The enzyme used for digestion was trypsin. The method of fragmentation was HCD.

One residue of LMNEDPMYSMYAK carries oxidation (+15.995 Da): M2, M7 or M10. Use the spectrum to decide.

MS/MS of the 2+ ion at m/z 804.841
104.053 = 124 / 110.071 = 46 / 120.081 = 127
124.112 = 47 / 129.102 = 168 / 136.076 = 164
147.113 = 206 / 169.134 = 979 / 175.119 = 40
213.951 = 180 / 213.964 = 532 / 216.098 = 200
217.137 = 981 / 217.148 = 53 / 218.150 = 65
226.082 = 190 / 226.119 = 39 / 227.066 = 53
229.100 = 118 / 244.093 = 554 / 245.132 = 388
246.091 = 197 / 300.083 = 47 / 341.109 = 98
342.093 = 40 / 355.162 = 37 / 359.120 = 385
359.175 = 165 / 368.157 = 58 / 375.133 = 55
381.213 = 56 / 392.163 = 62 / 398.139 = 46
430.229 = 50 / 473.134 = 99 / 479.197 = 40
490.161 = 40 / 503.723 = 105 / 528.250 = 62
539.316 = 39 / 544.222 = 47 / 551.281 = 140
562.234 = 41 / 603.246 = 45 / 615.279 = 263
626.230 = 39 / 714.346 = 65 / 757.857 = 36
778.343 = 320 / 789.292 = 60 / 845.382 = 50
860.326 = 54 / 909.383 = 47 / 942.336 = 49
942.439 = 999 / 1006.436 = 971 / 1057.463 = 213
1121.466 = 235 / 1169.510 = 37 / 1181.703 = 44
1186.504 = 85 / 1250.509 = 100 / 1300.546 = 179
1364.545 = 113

The modification resides on M10; written in full, LMNEDPMYSM(+15.99)YAK. The assignment to M10 agrees with y4 at 528.250, y5 at 615.279 and y6 at 778.343, while the assignment to M7 does not. M10 fits b2 at 245.132, y6 at 778.343 and y8 at 1006.436; the alternative, M2, fails to.

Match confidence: confident
Peak annotations: 942.439: y8-CH4SO, 217.137: a2, 1006.436: y8, 245.132: b2, 359.120: int. NED, 778.343: y6, 615.279: y5, 1121.466: y9, 1057.463: y9-CH4SO, 147.113: y1, 1300.546: y11-CH4SO, 129.102: y1-H2O, 359.175: b3, 136.076: Y immonium, 551.281: y5-CH4SO, 104.053: M immonium, 1364.545: y11, 503.723: y8++, 1250.509: y10, 341.109: int. NED-H2O, 1186.504: y10-CH4SO, 714.346: y6-CH4SO, 218.150: y2, 528.250: y4, 392.163: int. PMY, 789.292: int. PMYSM(+15.99)Y, 381.213: y3, 375.133: int. MNE, 845.382: y7-CH4SO, 909.383: y7, 398.139: int. YSM(+15.99), 603.246: b5, 490.161: int. MNED, 479.197: int. PMYS, 626.230: int. PMYSM(+15.99)